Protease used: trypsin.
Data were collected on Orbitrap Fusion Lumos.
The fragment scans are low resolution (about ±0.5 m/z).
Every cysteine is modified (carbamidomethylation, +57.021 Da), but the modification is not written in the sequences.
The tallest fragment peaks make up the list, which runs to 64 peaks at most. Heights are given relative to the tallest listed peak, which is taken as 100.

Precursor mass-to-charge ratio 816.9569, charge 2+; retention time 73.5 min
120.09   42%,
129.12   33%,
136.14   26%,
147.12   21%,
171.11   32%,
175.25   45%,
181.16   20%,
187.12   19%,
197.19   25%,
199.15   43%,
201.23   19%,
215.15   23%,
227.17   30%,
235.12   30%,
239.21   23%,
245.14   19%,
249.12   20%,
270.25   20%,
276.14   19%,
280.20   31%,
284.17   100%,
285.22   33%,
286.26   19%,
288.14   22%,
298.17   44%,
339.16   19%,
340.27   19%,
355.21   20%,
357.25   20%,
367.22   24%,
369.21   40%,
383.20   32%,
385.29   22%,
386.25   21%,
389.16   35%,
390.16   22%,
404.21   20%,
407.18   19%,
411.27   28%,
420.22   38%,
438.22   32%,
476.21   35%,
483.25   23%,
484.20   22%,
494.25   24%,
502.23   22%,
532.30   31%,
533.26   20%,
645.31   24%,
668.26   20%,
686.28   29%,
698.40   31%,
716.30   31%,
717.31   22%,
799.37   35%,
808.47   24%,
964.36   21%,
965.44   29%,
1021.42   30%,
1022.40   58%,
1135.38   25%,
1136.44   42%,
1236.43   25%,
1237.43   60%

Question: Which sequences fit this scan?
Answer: IGIITNGFTALQQTR [secure]

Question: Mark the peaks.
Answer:
  120.09 immonium F
  171.11 b2
  175.25 y1
  276.14 y2
  284.17 b3
  404.21 y3
  532.30 y4
  645.31 y5
  716.30 y6
  964.36 y8
  1021.42 y9
  1135.38 y10
  1236.43 y11